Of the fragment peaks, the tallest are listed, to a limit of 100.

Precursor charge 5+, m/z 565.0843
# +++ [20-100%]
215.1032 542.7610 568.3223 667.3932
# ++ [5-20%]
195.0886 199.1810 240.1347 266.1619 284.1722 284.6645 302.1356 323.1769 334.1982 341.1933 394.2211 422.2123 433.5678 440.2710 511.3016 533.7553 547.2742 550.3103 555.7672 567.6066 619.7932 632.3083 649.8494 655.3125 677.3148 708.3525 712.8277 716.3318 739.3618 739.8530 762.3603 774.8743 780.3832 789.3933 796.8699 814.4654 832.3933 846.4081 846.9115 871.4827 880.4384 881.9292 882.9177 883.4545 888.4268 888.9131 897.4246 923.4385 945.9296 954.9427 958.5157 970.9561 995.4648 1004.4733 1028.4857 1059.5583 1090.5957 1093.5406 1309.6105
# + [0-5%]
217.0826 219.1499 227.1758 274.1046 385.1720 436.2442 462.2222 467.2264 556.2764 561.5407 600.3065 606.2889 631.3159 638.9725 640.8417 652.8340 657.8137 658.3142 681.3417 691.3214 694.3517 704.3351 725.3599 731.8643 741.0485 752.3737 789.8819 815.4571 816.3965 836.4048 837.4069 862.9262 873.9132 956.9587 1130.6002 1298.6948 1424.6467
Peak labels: y2 +HK = 284.1722, y3 +G = 341.1933, y5 +AV = 511.3016, y6 +G = 568.3223, y6^2 = 284.6645, y7 +V = 667.3932, y7^2 = 334.1982, y8 +F = 814.4654, y9 +G = 871.4827, y9^2 = 436.2442, y10 +S = 958.5157, y11 +T = 1059.5583, y12 +A = 1130.6002, y14 +PA = 1298.6948, y14^2 = 649.8494, y14^3 = 433.5678, y19^2 = 883.4545, y23^3 = 741.0485, b2 +VD = 215.1032, b3 +S = 302.1356, b13^2 = 691.3214, b15^2 +AA = 762.3603, b17^2 +PA = 846.4081, b18^2 +A = 881.9292, b21^2 +TSG = 1004.4733, y2-H2O = 266.1619, y14-H2O^2 = 640.8417, b17-H2O^2 = 837.4069, b19-H2O^2 = 923.4385, b21-H2O^2 = 995.4648, int. GH = 195.0886, int. SE = 217.0826, int. AAP = 240.1347, int. SEG = 274.1046, b17^2 13C = 846.9115
Ranking: {"VDSEGISPN[Deamidated]RTSHAAPAATSGFVGAVGHK": 0.80, "VDSEGISPNR[Deamidated]TSHAAPAATSGFVGAVGHK": 0.05, "anything else": 0.15}
Localization is not certain.
Protein match: Peroxisomal multifunctional enzyme type 2 (Hsd17b4, P51660); Residues: 302-330

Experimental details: The material is from Mus musculus. The sample: material: primary hepatocytes; genotype: liver-specific Cluh knockout. The proteins were cleaved with trypsin. Acquisition details: instrument Q Exactive, fragmentation HCD.